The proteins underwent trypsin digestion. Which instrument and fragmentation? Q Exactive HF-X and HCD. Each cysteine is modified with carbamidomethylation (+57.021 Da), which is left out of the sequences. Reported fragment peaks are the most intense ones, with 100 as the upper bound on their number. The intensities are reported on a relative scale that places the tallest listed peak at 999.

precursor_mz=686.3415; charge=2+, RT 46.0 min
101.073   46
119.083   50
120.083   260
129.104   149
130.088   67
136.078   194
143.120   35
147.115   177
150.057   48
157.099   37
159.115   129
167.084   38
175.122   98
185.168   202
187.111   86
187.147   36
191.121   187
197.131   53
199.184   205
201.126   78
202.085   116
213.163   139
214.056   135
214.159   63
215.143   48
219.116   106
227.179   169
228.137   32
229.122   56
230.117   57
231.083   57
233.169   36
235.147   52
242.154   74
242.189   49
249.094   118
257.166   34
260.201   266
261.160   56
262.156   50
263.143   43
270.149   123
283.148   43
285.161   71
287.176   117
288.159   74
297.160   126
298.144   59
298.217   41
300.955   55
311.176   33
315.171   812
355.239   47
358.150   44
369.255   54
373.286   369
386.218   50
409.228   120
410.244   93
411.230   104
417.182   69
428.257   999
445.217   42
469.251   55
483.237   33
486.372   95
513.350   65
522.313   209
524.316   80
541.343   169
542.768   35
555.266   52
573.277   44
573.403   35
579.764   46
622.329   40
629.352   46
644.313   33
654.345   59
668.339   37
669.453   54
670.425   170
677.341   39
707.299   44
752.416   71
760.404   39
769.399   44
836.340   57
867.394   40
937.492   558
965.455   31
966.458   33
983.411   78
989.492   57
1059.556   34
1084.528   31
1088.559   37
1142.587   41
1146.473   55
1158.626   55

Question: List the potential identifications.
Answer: SVTM(ox)PAFEQAFK
Conf.: almost certain, 98%
Competing matches: none in contention

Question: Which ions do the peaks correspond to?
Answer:
937.492 → y8
120.083 → imm. F
147.115 → y1
129.104 → y1-H2O
159.115 → a2
270.149 → b3-H2O
187.111 → b2
288.159 → b3
417.182 → b4-H2O
130.088 → y1-NH3
654.345 → prec-CH4SO++
469.251 → y8++
101.073 → imm. Q
769.399 → y6
622.329 → y5
677.341 → prec-H2O++
542.768 → y9++
1084.528 → y9

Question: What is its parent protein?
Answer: Putative rhodanese-related sulfurtransferase (BTBSAS_180001, A0A2X0QGC3, Brochothrix thermosphacta), residues 3 to 14.

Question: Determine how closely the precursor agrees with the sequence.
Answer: The calculated m/z comes out at 686.3343, for an error of +10.5 ppm.